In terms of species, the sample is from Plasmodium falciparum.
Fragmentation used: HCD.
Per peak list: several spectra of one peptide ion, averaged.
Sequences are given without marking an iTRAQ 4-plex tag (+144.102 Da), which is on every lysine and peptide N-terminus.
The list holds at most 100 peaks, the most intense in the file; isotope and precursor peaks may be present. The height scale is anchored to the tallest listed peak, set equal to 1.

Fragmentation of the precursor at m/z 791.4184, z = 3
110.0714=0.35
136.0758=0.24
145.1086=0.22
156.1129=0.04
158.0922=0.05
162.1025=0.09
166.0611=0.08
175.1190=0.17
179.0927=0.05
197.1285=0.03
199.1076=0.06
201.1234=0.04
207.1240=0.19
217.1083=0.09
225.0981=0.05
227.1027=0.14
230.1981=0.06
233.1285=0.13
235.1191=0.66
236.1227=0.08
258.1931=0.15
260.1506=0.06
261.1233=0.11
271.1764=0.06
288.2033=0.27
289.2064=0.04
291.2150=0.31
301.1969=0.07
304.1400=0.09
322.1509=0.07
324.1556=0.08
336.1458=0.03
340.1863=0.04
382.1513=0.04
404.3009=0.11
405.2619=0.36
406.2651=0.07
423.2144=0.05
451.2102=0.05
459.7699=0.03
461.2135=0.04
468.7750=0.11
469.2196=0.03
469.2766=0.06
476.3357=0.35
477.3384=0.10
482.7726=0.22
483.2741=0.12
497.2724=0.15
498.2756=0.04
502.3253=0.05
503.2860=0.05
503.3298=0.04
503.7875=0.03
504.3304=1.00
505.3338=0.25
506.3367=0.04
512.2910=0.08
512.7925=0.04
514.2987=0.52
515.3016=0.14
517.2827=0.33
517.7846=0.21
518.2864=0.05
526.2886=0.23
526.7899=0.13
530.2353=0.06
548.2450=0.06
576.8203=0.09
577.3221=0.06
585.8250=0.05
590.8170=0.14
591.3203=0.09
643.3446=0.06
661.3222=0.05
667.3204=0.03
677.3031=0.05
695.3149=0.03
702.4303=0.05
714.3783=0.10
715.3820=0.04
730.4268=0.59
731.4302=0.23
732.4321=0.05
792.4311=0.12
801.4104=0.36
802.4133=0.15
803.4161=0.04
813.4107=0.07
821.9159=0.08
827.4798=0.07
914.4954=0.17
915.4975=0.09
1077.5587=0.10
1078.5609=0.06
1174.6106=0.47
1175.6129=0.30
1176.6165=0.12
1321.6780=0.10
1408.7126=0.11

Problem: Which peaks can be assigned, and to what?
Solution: 175.12 = y_1, 288.20 = y_2, 514.30 = y_4, 643.34 = y_5, 714.38 = y_6, 801.41 = y_7, 914.50 = y_8, 1077.56 = y_9, 1174.61 = y_10, 1321.68 = y_11, 1408.71 = y_12, 821.92 = y_14++, 258.19 = b_1, 405.26 = b_2, 504.33 = b_3, 730.43 = b_5, 827.48 = b_6, 482.77 = b_7++, 526.29 = b_8++, 158.09 = y_1-NH3, 271.18 = y_2-NH3, 497.27 = y_4-NH3, 517.28 = b_8-H2O++, 590.82 = b_9-H2O++, 230.20 = a_1, 476.34 = a_3, 702.43 = a_5, 197.13 = internal VP, 199.11 = internal PE-CO, 201.12 = internal IS, 207.12 = internal PH-CO, 225.10 = internal HS, 227.10 = internal PE, 233.13 = internal PY-CO, 235.12 = internal PH, 261.12 = internal PY, 304.14 = internal PHS-H2O, 322.15 = internal PHS, 324.16 = internal PEP, 340.19 = internal PEL, 461.21 = internal PEPH, 469.22 = internal PHSF, 548.25 = internal PEPHS, 661.32 = internal PYISAE, 695.31 = internal PEPHSF, 110.07 = immonium H, 136.08 = immonium Y, 145.11 = cleaved tag, 236.12 = internal PH isotope, 289.21 = y_2 isotope, 406.27 = b_2 isotope, 477.34 = a_3 isotope, 483.27 = b_7++ isotope, 498.28 = y_4-NH3 isotope, 505.33 = b_3 isotope, 506.34 = b_3 2nd isotope, 515.30 = y_4 isotope, 517.78 = b_8-H2O++ isotope, 518.29 = b_8-H2O++ 2nd isotope, 526.79 = b_8++ isotope, 591.32 = b_9-H2O++ isotope, 715.38 = y_6 isotope, 731.43 = b_5 isotope, 732.43 = b_5 2nd isotope, 802.41 = y_7 isotope, 803.42 = y_7 2nd isotope, 915.50 = y_8 isotope, 1078.56 = y_9 isotope, 1175.61 = y_10 isotope, 1176.62 = y_10 2nd isotope

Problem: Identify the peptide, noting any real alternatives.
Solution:
1) LFVPEPHSFPYISAEPELR - 0.99

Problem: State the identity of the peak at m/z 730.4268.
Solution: m/z: 730.4268 | Ion: b_5 | Description: the first 5 residues (LFVPE), charge 1+

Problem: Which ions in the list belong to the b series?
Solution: b1, b2, b3, b5, b6, b7 and b8.

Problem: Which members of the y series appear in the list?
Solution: y1, y2, y4, y5, y6, y7, y8, y9, y10, y11, y12 and y14.